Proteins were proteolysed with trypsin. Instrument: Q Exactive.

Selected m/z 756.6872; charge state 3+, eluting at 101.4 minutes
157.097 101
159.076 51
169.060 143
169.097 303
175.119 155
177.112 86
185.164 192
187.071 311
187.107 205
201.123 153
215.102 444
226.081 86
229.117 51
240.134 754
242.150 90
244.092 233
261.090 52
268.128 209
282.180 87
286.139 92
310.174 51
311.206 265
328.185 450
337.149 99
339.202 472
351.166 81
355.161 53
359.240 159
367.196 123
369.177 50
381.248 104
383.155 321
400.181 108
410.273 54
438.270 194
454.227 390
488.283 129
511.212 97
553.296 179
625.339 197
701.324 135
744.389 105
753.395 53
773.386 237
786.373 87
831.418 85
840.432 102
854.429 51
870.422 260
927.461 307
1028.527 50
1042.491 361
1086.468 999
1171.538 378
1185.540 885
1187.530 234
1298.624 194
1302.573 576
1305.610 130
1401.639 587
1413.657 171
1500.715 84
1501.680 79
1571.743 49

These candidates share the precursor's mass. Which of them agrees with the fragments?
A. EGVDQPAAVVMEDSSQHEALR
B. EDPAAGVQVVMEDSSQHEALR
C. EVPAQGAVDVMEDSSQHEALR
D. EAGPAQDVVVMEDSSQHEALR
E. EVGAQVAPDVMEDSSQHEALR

Option A: EGVDQPAAVVMEDSSQHEALR. Matched b and y ions: 18 for A, 13 for B, 13 for C, 14 for D and 14 for E.

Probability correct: 99%
Annotated peaks: a2 = 159.076; b2-H2O = 169.060; y1 = 175.119; b2 = 187.071; internal PAA = 240.134; internal AAV = 242.150; b3-H2O = 268.128; b3 = 286.139; internal PAAV = 339.202; y3 = 359.240; b4-H2O = 383.155; internal GVDQ = 400.181; internal PAAVV = 438.270; y4 = 488.283; b5-H2O = 511.212; y5 = 625.339; y12²⁺ = 701.324; y6 = 753.395; y14²⁺ = 786.373; y7 = 840.432; y16²⁺ = 870.422; y8 = 927.461; y9 = 1042.491; y10 = 1171.538; y11 = 1302.573; y12 = 1401.639; y13 = 1500.715; y14 = 1571.743